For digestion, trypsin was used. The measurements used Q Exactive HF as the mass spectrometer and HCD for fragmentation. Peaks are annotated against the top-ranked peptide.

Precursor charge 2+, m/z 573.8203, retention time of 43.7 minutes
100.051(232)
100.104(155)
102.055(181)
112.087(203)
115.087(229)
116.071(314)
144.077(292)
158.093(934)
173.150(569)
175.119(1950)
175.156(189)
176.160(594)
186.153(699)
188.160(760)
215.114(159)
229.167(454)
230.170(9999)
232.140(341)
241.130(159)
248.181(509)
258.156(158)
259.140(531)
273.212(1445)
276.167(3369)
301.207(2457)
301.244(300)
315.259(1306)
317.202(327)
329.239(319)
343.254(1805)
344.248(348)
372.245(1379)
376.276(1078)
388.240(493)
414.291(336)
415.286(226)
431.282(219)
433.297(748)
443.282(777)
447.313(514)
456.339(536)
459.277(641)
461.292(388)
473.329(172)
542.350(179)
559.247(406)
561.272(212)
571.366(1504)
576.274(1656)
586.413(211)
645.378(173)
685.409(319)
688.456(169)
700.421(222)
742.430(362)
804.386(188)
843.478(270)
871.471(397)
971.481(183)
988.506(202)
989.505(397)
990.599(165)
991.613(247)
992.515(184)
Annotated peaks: y1 = 175.119, y2 = 276.167, y5 = 576.274, y7 = 804.386, b1 = 343.254, b2 = 456.339, b3 = 571.366, b4 = 685.409, b5 = 742.430, b6 = 871.471, y1-NH3 = 158.093, y2-H2O = 258.156, y2-NH3 = 259.140, y5-NH3 = 559.247, a1 = 315.259, a6 = 843.478, immonium E = 102.055, immonium R-NH3 = 112.087, cleaved tag = 230.170
Proposed peptide: (+229.16)-ILDNGETR
How sure: 0.99
Modifications: a TMT 6/10/11-plex tag on the N-terminus | Formula: C45[13C]4H84N13[15N]O17 | Theoretical neutral mass: 1145.6243 Da | Precursor error: +1.5 ppm | Matched intensity: 56% | Bond coverage: 7 of 7